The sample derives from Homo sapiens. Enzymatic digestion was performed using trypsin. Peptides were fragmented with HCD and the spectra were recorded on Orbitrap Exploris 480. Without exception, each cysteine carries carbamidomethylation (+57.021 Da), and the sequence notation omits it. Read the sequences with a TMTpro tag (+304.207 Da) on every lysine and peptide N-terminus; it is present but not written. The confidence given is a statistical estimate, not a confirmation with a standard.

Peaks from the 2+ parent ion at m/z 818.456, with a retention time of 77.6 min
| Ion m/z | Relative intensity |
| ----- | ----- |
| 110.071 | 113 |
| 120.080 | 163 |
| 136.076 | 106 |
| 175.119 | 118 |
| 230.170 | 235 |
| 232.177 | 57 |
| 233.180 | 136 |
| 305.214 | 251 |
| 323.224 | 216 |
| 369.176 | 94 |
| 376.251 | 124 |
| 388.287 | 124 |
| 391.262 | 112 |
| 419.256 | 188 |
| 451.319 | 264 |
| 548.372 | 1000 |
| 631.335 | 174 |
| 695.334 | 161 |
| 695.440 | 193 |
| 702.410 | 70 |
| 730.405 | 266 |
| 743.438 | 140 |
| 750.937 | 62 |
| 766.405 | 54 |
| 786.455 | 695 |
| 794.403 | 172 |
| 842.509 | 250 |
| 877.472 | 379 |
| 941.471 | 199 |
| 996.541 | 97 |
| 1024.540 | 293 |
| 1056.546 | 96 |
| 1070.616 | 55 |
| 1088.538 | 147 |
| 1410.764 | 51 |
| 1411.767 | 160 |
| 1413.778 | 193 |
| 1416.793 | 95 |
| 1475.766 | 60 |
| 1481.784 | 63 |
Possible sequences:
1. NM[+15.9949]EVFFPK (secure)
PTMs: oxidation on M2 | Chemical formula: C64[13C]14H120N12[15N]4O19S | Cleavages seen: 7 of 7 | Species: Homo sapiens | Stretches of unproven order: none
Peak assignments:
- 120.080: imm(F)
- 305.214: whole tag
- 391.262: a1
- 419.256: b1
- 451.319: y1
- 548.372: y2
- 631.335: b3-CH4SO
- 695.334: b3
- 695.440: y3
- 730.405: b4-CH4SO
- 766.405: a4
- 786.455: p-CH4SO^2+
- 794.403: b4
- 842.509: y4
- 877.472: b5-CH4SO
- 941.471: b5
- 1024.540: b6-CH4SO
- 1070.616: y6
- 1088.538: b6